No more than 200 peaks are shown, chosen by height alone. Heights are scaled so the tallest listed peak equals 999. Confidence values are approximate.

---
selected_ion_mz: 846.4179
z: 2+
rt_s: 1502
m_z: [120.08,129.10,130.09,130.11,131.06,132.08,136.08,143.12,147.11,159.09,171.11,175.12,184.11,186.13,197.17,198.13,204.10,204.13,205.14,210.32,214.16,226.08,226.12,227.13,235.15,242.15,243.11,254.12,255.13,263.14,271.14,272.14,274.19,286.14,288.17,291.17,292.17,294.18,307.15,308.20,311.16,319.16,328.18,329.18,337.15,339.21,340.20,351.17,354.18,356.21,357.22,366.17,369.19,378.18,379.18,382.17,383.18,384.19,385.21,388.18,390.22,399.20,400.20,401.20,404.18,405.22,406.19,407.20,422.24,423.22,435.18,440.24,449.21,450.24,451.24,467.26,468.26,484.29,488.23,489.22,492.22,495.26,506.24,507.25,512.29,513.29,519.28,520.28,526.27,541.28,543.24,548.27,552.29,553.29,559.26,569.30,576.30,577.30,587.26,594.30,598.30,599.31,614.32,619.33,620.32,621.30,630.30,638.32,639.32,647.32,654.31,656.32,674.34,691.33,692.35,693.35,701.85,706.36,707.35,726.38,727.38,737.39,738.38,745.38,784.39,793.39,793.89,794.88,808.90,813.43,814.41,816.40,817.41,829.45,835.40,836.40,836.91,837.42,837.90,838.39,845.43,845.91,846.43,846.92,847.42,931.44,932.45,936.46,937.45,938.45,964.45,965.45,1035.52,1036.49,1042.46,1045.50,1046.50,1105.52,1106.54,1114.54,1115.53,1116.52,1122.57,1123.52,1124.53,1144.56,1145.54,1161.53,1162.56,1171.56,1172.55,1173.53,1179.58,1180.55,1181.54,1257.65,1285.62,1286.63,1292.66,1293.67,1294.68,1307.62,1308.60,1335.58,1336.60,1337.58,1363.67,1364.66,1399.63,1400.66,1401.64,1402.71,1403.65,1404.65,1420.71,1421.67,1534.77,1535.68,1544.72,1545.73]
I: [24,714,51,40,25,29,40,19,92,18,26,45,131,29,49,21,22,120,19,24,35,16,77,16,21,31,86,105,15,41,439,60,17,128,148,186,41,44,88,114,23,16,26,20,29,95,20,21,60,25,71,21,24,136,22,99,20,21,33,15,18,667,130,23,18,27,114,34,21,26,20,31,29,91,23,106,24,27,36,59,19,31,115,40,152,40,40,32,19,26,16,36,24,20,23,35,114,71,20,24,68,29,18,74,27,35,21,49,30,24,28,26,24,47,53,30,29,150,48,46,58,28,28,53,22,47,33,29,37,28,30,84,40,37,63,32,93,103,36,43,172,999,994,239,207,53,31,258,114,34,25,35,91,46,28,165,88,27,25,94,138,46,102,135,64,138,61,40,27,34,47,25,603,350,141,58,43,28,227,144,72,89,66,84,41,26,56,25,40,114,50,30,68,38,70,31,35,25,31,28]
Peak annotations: 1045.50 -> y9, 1144.56 -> y10, 286.14 -> b3, 1307.62 -> y11, 1046.50 -> y9 isotope, 816.40 -> y7, 598.30 -> y5, 745.38 -> y6, 931.44 -> y8, 175.12 -> y1, 817.41 -> y7 isotope, 136.08 -> Y immonium, 548.27 -> b5, 837.90 -> p-NH3 2+, 385.21 -> b4, 520.28 -> a5, 440.24 -> y3, 932.45 -> y8 isotope, 599.31 -> y5 isotope, 654.31 -> y11 2+, 171.11 -> b2, 541.28 -> y4, 120.08 -> F immonium, 143.12 -> a2
Putative IDs:
  LGDVYVNDAFGTAH[Carbamidomethyl]R (confidence 0.40)
  other (confidence 0.60)
Neutral mass: 1690.821 Da

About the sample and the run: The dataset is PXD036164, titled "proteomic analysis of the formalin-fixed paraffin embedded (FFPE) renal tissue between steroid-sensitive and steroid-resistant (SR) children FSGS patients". The sample originates from Homo sapiens. Protease: trypsin. MS/MS on Q Exactive HF, fragmentation by HCD.